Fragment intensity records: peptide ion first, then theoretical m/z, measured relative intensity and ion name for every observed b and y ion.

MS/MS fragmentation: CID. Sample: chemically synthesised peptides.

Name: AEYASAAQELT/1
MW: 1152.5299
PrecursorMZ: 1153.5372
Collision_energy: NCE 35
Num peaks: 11
490.25 1 y4
561.29 2 y5
593.26 5 b6
632.33 2 y6
664.29 9 b7
719.36 3 y7
790.39 3 y8
792.35 12 b8
921.39 51 b9
953.46 6 y9
1034.48 100 b10

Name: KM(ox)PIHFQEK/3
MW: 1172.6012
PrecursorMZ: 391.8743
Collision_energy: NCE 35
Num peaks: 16
147.11 20 y1
276.16 32 y2
312.17 41 b5^2
344.67 27 y5^2
373.19 29 b3
385.70 49 b6^2
401.22 5 y6^2
404.21 7 y3
449.74 88 y7^2
486.27 17 b4
514.26 78 b8^2
523.26 61 y8^2
551.28 100 y4
623.33 7 b5
688.34 15 y5
770.40 5 b6

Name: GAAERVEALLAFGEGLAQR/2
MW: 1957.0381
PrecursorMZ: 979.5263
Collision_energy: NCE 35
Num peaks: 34
374.21 2 y3
485.25 15 b5
487.30 2 y4
541.30 1 b11^2
544.32 59 y5
584.32 6 b6
623.35 1 y12^2
673.36 4 y6
713.36 57 b7
730.38 23 y7
736.38 3 b15^2
784.39 10 b8
815.46 92 y15^2
877.45 33 y8
879.98 14 y16^2
892.47 1 b18^2
897.48 20 b9
915.50 9 y17^2
948.49 52 y9
951.02 7 y18^2
1010.56 28 b10
1061.57 46 y10
1081.60 33 b11
1174.66 33 y11
1228.67 26 b12
1245.69 100 y12
1285.69 12 b13
1374.74 36 y13
1414.73 80 b14
1471.75 9 b15
1473.81 42 y14
1584.84 12 b16
1655.88 15 b17
1783.93 26 b18

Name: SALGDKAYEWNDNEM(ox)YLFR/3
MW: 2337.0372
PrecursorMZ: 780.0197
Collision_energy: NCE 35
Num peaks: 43
272.16 12 b3
322.19 100 y2
329.18 3 b4
373.19 4 y5^2
403.71 3 b8^2
435.27 49 y3
437.71 10 y6^2
444.21 10 b5
468.23 1 b9^2
494.73 23 y7^2
552.24 40 y8^2
561.27 23 b10^2
572.30 12 b6
598.33 66 y4
609.27 69 y9^2
618.29 41 b11^2
643.34 22 b7
675.80 49 b12^2
702.31 88 y10^2
732.82 23 b13^2
745.37 73 y5
766.83 41 y11^2
797.34 37 b14^2
806.40 48 b8
848.36 16 y12^2
870.86 40 b15^2
874.41 38 y6
883.88 7 y13^2
935.45 89 b9
952.39 36 b16^2
988.46 40 y7
1005.44 16 y15^2
1008.94 70 b17^2
1033.95 88 y16^2
1082.47 93 b18^2
1090.49 56 y17^2
1103.48 53 y8
1121.53 44 b10
1217.53 32 y9
1235.57 18 b11
1350.60 8 b12
1464.64 3 b13
1593.68 3 b14

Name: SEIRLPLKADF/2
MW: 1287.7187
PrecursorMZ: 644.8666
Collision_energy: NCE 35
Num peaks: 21
217.08 2 b2
281.11 2 y2
348.71 1 b6^2
352.15 2 y3
469.30 4 b8^2
480.25 17 y4
486.27 9 b4
504.81 52 b9^2
536.83 51 y9^2
562.33 100 b10^2
593.33 4 y5
599.35 17 b5
601.35 3 y10^2
690.38 8 y6
696.40 2 b6
803.47 5 y7
809.49 39 b7
937.58 22 b8
959.57 2 y8
1008.62 2 b9
1072.65 2 y9

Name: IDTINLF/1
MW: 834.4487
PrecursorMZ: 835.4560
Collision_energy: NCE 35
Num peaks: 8
330.17 2 b3
393.21 6 y3
443.25 5 b4
506.30 2 y4
557.29 33 b5
607.34 9 y5
670.38 100 b6
722.37 2 y6

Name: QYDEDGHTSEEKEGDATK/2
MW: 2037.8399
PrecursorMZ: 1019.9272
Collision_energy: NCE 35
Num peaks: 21
434.22 5 y4
491.25 29 y5
581.72 5 b10^2
620.29 19 y6
651.23 5 b5
666.31 19 y12^2
694.82 100 y13^2
748.38 67 y7
816.85 43 y15^2
845.31 19 b7
860.83 10 b15^2
874.37 62 y16^2
877.43 52 y8
946.35 10 b8
955.90 33 y17^2
1093.50 24 y10
1162.43 10 b10
1194.55 43 y11
1291.47 29 b11
1388.63 52 y13
1548.61 14 b13

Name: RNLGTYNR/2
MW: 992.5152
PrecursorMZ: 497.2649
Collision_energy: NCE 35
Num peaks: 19
175.12 62 y1
271.15 17 b2
277.14 4 y4^2
289.16 15 y2
305.65 4 y5^2
353.19 15 b6^2
362.19 15 y6^2
384.24 31 b3
410.21 15 b7^2
419.21 29 y7^2
441.26 58 b4
452.23 48 y3
542.30 52 b5
553.27 21 y4
610.29 42 y5
705.37 62 b6
723.38 58 y6
819.41 98 b7
837.42 100 y7

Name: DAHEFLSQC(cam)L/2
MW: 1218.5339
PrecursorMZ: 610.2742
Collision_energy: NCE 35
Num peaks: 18
292.13 51 y2
324.13 2 b3
400.68 1 b7^2
420.19 12 y3
453.17 5 b4
464.71 13 b8^2
507.22 52 y4
517.24 2 y8^2
544.73 100 b9^2
552.76 7 y9^2
600.24 23 b5
620.31 8 y5
713.33 93 b6
767.38 3 y6
800.36 27 b7
896.42 3 y7
928.42 62 b8
1088.45 11 b9

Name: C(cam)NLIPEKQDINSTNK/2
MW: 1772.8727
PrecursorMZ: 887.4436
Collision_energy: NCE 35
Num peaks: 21
275.08 6 b2
388.16 30 b3
449.24 1 y4
501.25 9 b4
563.28 3 y5
598.30 1 b5
637.32 6 y11^2
676.36 7 y6
693.86 2 y12^2
750.41 2 y13^2
791.39 3 y7
807.43 1 y14^2
855.44 2 b7
919.45 3 y8
1047.54 4 y9
1098.52 5 b9
1176.59 2 y10
1211.61 2 b10
1273.64 100 y11
1325.65 1 b11
1386.72 5 y12

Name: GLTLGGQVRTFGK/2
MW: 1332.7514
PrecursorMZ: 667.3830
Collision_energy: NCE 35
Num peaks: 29
204.13 5 y2
272.16 18 b3
351.20 8 y3
385.24 2 b4
441.76 1 b9^2
442.27 4 b5
446.75 6 y8^2
452.25 11 y4
475.26 23 y9^2
492.29 1 b10^2
499.29 2 b6
531.81 49 y10^2
565.82 2 b11^2
582.33 90 y11^2
594.33 3 b12^2
608.35 33 y5
627.35 4 b7
638.87 8 y12^2
707.42 24 y6
726.41 4 b8
835.48 10 y7
882.52 14 b9
892.50 36 y8
949.52 100 y9
983.56 11 b10
1062.61 17 y10
1130.63 22 b11
1163.65 6 y11
1187.65 9 b12

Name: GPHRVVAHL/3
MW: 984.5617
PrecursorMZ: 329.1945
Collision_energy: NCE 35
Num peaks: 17
132.10 11 y1
155.08 7 b2
224.62 10 b4^2
269.16 3 y2
274.16 12 b5^2
292.14 4 b3
323.69 18 b6^2
340.20 4 y3
347.72 15 y6^2
359.21 7 b7^2
416.25 90 y7^2
427.74 100 b8^2
439.27 6 y4
448.24 2 b4
464.78 2 y8^2
538.33 4 y5
717.42 1 b7

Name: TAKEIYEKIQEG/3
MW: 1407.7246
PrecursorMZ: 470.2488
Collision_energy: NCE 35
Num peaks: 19
173.09 8 b2
205.08 28 y2
333.14 3 y3
352.18 5 y6^2
353.69 33 b6^2
418.21 41 b7^2
430.23 10 b4
433.72 28 y7^2
538.80 15 b9^2
543.31 23 b5
574.32 23 y5
602.83 77 b10^2
618.83 23 y10^2
654.35 10 y11^2
667.35 100 b11^2
703.36 31 y6
706.38 13 b6
835.42 8 b7
866.43 3 y7